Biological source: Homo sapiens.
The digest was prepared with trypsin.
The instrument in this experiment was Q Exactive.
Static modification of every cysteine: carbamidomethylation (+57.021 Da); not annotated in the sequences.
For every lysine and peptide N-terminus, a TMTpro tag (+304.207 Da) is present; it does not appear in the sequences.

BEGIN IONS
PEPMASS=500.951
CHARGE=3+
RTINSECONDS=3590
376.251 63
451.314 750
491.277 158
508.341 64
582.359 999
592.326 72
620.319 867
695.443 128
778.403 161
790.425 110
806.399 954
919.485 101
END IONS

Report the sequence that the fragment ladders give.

Precursor: m/z 500.951; charge: 3+; neutral mass: 1499.831 Da.

y series, read from the C-terminus, starting from water plus a proton (19.018):
y1 451.314: +432.296 = K(+304.21)
y2 582.359: +131.045 = M
y3 695.443: +113.084 = L/I
Between the last y ion and the whole peptide (MH+): 805.40 = a gap that this step does not resolve

b ladder, read from the N-terminal end, beginning with a proton (1.007):
b1 376.251: +375.244 = A with the terminal +304.21
b2 491.277: +115.026 = D
b3 620.319: +129.042 = E
b4 806.399: +186.080 = W
b5 919.485: +113.086 = L/I
What remains between the final b ion and the whole peptide (MH+, less water)? 563.34 = possibly K(+304.21) + M (order not shown)

Matched to ADEWLMK, 1499.830 Da calc. Telling L from I takes more than these masses.

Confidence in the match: very strong, 99%
Annotated peaks: b1 376.251 | y1 451.314 | b2 491.277 | y2 582.359 | a3 592.326 | b3 620.319 | y3 695.443 | a4 778.403 | b4 806.399 | b5 919.485